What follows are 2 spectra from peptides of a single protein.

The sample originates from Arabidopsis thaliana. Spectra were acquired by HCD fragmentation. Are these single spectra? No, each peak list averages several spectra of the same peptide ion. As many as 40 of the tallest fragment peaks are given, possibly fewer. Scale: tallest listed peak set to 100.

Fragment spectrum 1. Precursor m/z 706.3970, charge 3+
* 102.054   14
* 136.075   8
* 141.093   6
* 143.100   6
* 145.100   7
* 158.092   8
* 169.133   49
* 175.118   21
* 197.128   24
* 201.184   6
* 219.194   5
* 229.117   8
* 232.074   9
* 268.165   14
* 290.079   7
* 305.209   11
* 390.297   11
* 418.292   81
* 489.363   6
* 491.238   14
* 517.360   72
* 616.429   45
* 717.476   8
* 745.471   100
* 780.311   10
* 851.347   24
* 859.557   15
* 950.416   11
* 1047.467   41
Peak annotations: {"y1": 175.118, "y4": 491.238, "y6": 780.311, "y7": 851.347, "y8": 950.416, "y9": 1047.467, "b1": 418.292, "b2": 517.360, "b3": 616.429, "b4": 745.471, "y1-NH3": 158.092, "a1": 390.297, "a4": 717.476, "internal VP-CO": 169.133, "internal VP": 197.128, "internal VE": 229.117, "internal AC[+57.0215]": 232.074, "internal PVA": 268.165, "internal C[+57.0215]E": 290.079, "immonium E": 102.054, "tag ion": 305.209}
Leading candidate: [+304.2054]-IVVELIVPVAC[+57.0215]EQGMR - 99%

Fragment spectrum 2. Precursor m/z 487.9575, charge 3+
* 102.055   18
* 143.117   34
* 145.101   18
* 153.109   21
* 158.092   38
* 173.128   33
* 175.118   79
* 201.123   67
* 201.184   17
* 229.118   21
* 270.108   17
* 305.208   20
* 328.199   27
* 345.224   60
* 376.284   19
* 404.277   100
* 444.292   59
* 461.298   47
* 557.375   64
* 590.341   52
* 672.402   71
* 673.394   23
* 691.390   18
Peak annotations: {"y1": 175.118, "y3": 345.224, "y4": 444.292, "y5": 557.375, "y6": 672.402, "b1": 404.277, "b2": 461.298, "b3": 590.341, "b4": 691.390, "y1-NH3": 158.092, "y3-NH3": 328.199, "a1": 376.284, "internal TV-CO": 173.128, "internal TV": 201.123, "internal DL": 229.118, "immonium E": 102.055, "tag ion": 305.208, "y6 iso1": 673.394}
Leading candidate: [+304.2054]-VGETVDLVGLR - 99%

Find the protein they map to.
Elongation factor Tu, chloroplastic (TUFA, P17745).

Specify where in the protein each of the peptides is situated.
VGETVDLVGLR (316-326), IVVELIVPVACEQGMR (441-456).

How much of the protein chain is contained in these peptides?
The sequence coverage is 27 of 476 residues, equal to 6%.